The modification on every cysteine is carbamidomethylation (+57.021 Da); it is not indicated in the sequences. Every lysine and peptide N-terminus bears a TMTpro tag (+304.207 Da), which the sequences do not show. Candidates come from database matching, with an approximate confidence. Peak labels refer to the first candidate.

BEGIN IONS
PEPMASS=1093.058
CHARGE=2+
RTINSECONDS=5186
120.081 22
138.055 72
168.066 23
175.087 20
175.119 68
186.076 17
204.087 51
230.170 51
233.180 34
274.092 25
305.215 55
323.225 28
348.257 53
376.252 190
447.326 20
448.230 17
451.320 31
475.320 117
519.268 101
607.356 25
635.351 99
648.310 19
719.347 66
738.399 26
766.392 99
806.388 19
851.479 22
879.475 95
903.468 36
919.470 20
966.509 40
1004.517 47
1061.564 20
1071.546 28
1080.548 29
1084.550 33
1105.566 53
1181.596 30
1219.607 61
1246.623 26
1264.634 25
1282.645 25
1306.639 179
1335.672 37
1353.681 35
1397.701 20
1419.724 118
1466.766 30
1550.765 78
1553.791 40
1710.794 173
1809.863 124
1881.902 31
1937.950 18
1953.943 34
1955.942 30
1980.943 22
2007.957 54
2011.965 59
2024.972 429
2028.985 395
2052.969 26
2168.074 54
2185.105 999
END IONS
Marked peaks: 175.119 (y1 +R) | 448.230 (y3 +W[Oxidation]A) | 519.268 (y4 +A) | 648.310 (y5 +E) | 719.347 (y6 +A) | 903.468 (y8 +AI) | 1004.517 (y9 +T) | 1105.566 (y10 +T) | 1219.607 (y11 +N) | 1306.639 (y12 +S) | 1419.724 (y13 +L) | 1550.765 (y14 +M) | 1710.794 (y15 +C) | 1809.863 (y16 +V) | 376.252 (b1 +A) | 475.320 (b2 +V) | 635.351 (b3 +C) | 766.392 (b4 +M) | 879.475 (b5 +L) | 966.509 (b6 +S) | 1080.548 (b7 +N) | 1181.596 (b8 +T) | 1282.645 (b9 +T) | 1353.681 (b10 +A) | 1466.766 (b11 +I) | 1264.634 (b9-H2O) | 1335.672 (b10-H2O) | 348.257 (a1) | 447.326 (a2) | 607.356 (a3) | 738.399 (a4) | 851.479 (a5) | 1084.550 (precursor-NH3(2+)) | 2185.105 (precursor) | 305.215 (intact tag)
Possible sequences:
  AVCMLSNTTAIAEAW[Oxidation]AR (75%)
  other (25%)
Precursor neutral mass: 2184.101 Da

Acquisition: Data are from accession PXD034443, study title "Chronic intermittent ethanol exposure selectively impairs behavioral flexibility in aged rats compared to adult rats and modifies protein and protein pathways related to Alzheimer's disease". Organism(s): Rattus norvegicus. Proteolysis: trypsin. Recorded on Q Exactive HF.